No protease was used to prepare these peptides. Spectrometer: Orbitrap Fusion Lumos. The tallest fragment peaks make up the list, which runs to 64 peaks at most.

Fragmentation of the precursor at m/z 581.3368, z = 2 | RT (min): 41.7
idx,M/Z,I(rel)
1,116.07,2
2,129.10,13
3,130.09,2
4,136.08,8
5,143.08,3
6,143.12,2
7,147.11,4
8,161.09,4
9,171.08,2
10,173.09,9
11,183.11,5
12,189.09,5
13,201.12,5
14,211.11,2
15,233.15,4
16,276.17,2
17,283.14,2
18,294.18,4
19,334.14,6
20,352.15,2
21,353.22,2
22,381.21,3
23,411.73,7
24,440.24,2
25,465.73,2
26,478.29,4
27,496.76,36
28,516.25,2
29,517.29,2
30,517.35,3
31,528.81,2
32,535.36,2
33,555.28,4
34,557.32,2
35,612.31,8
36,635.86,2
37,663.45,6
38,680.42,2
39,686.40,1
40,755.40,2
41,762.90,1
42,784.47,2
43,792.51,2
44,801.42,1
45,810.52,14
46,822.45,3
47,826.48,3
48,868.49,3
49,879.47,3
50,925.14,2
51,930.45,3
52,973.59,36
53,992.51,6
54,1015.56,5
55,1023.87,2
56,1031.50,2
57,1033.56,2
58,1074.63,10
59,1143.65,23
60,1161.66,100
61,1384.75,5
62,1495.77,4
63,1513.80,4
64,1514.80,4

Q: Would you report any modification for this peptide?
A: No, none.

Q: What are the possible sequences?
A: STYFKKLFK, probability 0.99

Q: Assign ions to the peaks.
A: precursor+ at 1161.66, y7+ at 973.59, y6+ at 810.52, y1-H2O+ at 129.10, y8+ at 1074.63, Y immonium at 136.08, y5+ at 663.45, b3-H2O+ at 334.14, b8+ at 1015.56, b2+ at 189.09, y1+ at 147.11, a2+ at 161.09, y2+ at 294.18, b7+ at 868.49, y4-H2O+ at 517.35, y2-H2O+ at 276.17, y4+ at 535.36, b6+ at 755.40, y1-NH3+ at 130.09, y8-H2O++ at 528.81, b2-H2O+ at 171.08, b3+ at 352.15

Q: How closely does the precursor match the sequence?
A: That is an error of -0.3 ppm, since the calculated m/z is 581.3370.